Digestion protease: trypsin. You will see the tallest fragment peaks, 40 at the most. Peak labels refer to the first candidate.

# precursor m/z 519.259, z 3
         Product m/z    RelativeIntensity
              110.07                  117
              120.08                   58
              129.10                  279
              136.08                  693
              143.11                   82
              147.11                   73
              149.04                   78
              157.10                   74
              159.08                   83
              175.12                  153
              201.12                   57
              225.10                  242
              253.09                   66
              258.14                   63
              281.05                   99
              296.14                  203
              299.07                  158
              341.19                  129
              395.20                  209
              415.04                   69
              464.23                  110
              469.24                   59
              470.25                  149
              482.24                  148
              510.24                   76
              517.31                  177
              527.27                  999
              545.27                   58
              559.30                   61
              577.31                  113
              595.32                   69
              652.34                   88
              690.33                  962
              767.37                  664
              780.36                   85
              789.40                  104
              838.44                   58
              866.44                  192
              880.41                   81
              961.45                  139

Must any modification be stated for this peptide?
No, none to report.

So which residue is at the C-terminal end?
The residue is arginine (R).

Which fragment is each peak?
y1 (175.12); y4 (470.25); y5 (527.27); y6 (690.33); y7 (789.40); y9 (961.45); b2 (225.10); b3 (296.14); b4 (395.20); b5 (482.24); b6 (595.32); b7 (652.34); b8 (767.37); b9 (866.44); y5-NH3 (510.24); b5-H2O (464.23); b6-H2O (577.31); a9 (838.44); internal AVS (258.14); imm(H) (110.07); imm(Y) (136.08)

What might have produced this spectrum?
  SHAVSIGDVYGGTHR [almost certain]

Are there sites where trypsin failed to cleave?
No.

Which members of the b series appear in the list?
b2, b3, b4, b5, b6, b7, b8 and b9.

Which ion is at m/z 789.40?
The m/z 789.40 peak is y7, meaning the last 7 residues (VYGGTHR), charge 1+.